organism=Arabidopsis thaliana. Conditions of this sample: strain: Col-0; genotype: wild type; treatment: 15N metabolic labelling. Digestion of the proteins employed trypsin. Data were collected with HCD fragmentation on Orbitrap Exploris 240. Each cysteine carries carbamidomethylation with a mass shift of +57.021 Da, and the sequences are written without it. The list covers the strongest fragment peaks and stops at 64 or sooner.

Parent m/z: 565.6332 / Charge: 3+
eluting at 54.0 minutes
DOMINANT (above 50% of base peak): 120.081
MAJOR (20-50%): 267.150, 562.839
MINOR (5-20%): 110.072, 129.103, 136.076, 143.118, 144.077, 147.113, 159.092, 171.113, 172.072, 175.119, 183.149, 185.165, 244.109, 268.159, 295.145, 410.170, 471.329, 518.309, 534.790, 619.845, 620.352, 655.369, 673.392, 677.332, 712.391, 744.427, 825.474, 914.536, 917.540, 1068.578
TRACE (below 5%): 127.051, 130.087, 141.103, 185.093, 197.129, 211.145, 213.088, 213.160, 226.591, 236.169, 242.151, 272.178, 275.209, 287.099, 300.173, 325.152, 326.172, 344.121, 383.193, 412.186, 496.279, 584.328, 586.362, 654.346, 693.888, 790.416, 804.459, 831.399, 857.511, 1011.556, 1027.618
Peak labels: 175.119 y1, 518.309 y4, 655.369 y5, 712.391 y6, 825.474 y7, 1011.556 y8, 1068.578 y9, 534.790 y9++, 584.328 y10++, 619.845 y11++, 172.072 b2, 287.099 b3, 344.121 b4, 144.077 a2, 143.118 int(GI-CO), 171.113 int(GI), 197.129 int(PV), 242.151 int(GIA), 244.109 int(GW), 272.178 int(WL-CO), 300.173 int(WL), 110.072 immonium H, 120.081 immonium F, 159.092 immonium W
Ranked matches:
* NGDGIAVGWLGHPVFR - 0.99
Modified residues: none | Molecular formula: C78H115N23O20 | Calculated mass: 1693.8689 Da | Mass error: +5.2 ppm | Share of listed intensity explained: 48% | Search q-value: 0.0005 | Taxon: Arabidopsis thaliana | Observed mass: 1693.878 Da | Cleavage: one end was not made by the enzyme | Residues whose order the peaks leave open: N1-G2, P13-F15